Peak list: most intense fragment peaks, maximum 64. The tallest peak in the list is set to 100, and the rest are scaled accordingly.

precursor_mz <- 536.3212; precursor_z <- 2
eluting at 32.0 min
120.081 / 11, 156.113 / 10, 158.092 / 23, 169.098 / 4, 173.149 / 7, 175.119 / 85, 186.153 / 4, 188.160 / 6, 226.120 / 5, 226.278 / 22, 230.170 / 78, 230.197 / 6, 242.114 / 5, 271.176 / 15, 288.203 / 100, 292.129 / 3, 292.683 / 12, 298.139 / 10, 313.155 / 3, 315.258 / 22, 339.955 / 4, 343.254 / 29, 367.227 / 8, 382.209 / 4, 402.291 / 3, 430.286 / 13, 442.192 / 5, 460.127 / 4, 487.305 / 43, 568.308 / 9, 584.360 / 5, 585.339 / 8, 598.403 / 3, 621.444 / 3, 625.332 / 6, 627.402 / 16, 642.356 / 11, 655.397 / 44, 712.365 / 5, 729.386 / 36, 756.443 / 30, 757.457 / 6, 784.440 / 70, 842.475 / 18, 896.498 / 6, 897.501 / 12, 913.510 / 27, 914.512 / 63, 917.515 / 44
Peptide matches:
1. [TMT6plex]-LSGPAELR - 99%
Elemental formula: C44[13C]4H83N12[15N]O14
Theoretical neutral mass: 1070.6287 Da
Matched intensity: 70%
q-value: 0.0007
Assigned peaks: 158.092: y1-17, 169.098: int PA, 175.119: y1, 226.120: int GPA, 230.170: cleaved tag, 242.114: int SGP, 271.176: y2-17, 288.203: y2, 298.139: int PAE, 315.258: a1, 343.254: b1, 402.291: a2, 430.286: b2, 487.305: b3, 568.308: y5-17, 584.360: b4, 585.339: y5, 625.332: y6-17, 627.402: a5, 642.356: y6, 655.397: b5, 712.365: y7-17, 729.386: y7, 756.443: a6, 784.440: b6

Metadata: Sample species: Homo sapiens. The sample: strain: SaOS-2; material: osteosarcoma cells; tmt mix: MST4 overexpression and empty vector control, three replicates each. Cleavage enzyme: trypsin. Acquisition details: instrument Orbitrap Fusion, fragmentation HCD.